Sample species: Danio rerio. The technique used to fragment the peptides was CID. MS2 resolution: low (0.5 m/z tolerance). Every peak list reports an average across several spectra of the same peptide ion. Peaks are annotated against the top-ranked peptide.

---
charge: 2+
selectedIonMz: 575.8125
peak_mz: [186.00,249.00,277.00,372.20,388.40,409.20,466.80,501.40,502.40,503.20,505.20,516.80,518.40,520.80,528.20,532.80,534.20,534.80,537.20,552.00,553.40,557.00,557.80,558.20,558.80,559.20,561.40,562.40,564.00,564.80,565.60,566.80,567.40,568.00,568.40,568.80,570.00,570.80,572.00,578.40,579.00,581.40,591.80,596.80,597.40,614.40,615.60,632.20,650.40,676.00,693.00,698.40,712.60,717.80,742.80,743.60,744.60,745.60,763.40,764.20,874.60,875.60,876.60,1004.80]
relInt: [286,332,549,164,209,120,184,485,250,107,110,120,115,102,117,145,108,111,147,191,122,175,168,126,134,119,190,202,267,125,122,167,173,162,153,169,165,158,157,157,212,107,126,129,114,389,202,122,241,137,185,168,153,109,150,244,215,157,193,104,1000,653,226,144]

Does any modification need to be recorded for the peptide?
No.

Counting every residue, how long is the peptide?
9 residues.

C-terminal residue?
Lysine, written K.

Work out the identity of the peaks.
874.60 [y7]; 875.60 [y7 13C]; 277.00 [b2]; 501.40 [y4]; 614.40 [y5]; 249.00 [a2]; 743.60 [y6]; 650.40 [b5]; 388.40 [y3]; 615.60 [y5 13C]; 763.40 [b6]; 566.80 [parent-H2O^2]; 537.20 [b4]

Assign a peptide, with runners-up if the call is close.
FEMEILQLK, very high

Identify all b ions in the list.
b2, b4, b5 and b6.

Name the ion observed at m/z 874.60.
Identity of m/z 874.60: y7 - the last 7 residues (MEILQLK), charge 1+.

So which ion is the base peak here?
The peak at m/z 874.60 is the ion y7, which here means the last 7 residues (MEILQLK), charge 1+.

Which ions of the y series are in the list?
y3, y4, y5, y6 and y7.